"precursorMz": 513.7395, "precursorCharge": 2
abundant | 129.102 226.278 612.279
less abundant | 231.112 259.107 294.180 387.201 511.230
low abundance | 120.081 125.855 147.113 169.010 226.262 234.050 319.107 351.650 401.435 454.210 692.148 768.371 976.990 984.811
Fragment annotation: y5 (612.28), y1-H2O (129.10), y4 (511.23), y2 (294.18), b2 (259.11), a2 (231.11), y3 (454.21), imm F (120.08), y7 (768.37), TGC(cam) internal (319.11), y1 (147.11)
Putative peptide: (pyro)-QFGVTGC(cam)FK
P(correct): 0.99
Modifications: cyclisation to pyroglutamate on the N-terminus and carbamidomethylation on C7
Molecular formula: C47H67N11O13S
Monoisotopic mass: 1025.4641 Da
Error: +0.4 ppm
From protein: Small ribosomal subunit protein uS17 N-terminal domain-containing protein (CHLRE_12g514500v5, A8JHC3)
Residues: 12-20
Residues the ladder does not order: Q1-F2, G3-V4

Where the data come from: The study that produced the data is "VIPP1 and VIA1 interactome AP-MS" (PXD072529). Species in the dataset: Synechocystis sp. PCC 6803 and Chlamydomonas reinhardtii. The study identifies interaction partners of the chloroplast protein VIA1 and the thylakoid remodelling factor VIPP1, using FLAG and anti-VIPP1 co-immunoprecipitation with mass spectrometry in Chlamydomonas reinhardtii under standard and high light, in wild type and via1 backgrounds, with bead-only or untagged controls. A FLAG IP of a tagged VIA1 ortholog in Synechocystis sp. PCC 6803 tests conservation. Sample conditions: extract: co-immunoprecipitation eluate, in-gel trypsin digest. Protein cleavage by trypsin. Tandem mass spectra were obtained by HCD.